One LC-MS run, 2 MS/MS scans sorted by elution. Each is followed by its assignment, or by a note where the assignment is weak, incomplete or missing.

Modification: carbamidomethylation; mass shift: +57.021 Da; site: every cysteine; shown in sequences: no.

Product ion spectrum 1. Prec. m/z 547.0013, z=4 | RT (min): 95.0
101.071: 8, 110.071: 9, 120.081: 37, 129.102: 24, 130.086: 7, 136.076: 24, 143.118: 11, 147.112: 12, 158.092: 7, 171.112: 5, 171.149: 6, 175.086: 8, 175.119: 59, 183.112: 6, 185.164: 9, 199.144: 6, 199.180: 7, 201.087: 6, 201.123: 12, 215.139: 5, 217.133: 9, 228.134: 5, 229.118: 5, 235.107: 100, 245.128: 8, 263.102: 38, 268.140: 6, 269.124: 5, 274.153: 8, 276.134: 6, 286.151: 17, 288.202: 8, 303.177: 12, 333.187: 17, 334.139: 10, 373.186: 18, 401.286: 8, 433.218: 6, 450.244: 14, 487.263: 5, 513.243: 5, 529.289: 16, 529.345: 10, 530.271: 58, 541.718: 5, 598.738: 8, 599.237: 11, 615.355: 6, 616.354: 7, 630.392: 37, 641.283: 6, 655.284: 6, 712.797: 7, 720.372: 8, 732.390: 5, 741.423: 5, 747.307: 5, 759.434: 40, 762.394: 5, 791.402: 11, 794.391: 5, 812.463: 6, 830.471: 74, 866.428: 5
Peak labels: 175.119 (y1), 303.177 (y2), 450.244 (y3), 274.153 (y4^2), 762.394 (y6), 228.134 (b3), 541.718 (b10^2), 598.738 (b11^2), 655.284 (b12^2), 158.092 (y1-NH3), 286.151 (y2-NH3), 433.218 (y3-NH3), 529.289 (y4-H2O), 530.271 (y4-NH3), 373.186 (y6-NH3^2), 747.307 (b14-NH3^2), 101.071 (immonium Q), 120.081 (immonium F), 599.237 (b11^2 iso1)
Best hit: GGLDLTKDDENINSQPFQR + a calcium ion in place of two protons (+37.947 Da) (site open)
Confidence: good

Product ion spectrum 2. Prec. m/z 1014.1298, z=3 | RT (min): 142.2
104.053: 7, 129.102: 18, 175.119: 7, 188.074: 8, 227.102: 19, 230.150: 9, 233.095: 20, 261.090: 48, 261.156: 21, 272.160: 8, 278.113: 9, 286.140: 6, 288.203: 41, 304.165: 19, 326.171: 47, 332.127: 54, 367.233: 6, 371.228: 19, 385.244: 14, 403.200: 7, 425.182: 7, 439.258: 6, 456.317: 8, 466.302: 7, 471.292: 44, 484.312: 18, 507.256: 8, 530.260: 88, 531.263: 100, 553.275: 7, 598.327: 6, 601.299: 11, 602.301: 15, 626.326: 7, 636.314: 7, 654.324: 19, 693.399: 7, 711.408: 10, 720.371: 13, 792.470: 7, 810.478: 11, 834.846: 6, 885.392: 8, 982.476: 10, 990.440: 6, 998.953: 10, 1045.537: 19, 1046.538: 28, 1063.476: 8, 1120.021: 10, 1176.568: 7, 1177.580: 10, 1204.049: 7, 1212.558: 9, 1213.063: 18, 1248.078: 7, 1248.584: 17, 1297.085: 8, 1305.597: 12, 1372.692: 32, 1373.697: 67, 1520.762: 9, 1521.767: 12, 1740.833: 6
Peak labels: 261.156 (y2), 471.292 (y4), 1372.692 (y12), 885.392 (y15^2), 998.953 (y18^2), 1063.476 (y19^2), 1120.021 (y20^2), 1212.558 (y22^2), 1248.078 (y23^2), 1305.597 (y24^2), 261.090 (b2), 332.127 (b3), 129.102 (y1-H2O), 990.440 (y18-NH3^2), 1204.049 (y22-NH3^2), 1297.085 (y24-NH3^2), 233.095 (a2), 286.140 (internal AVD), 104.053 (immonium M), 1213.063 (y22^2 iso1), 1248.584 (y23^2 iso1)
Best hit: MEAVDAGQIEGGLPFDGSSIENWQPINK plus a potassium ion in place of a proton (+37.956 Da), site not determined
Confidence: tentative

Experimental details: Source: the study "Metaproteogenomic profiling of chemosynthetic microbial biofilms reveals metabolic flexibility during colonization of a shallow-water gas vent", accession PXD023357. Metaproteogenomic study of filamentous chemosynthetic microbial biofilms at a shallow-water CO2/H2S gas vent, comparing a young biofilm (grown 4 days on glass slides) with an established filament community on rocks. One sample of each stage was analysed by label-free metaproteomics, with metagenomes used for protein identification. Recorded for this sample: organism: microbial mat metagenome (Epsilon- and Gammaproteobacteria); material: filamentous microbial biofilm; setting: shallow-water marine gas vent, about 3 m depth; extract: total protein, Laemmli buffer and urea, in-gel trypsin digest; method: label-free nanoLC-MS/MS, C18, Q Exactive HF, data-dependent acquisition. enzyme=trypsin.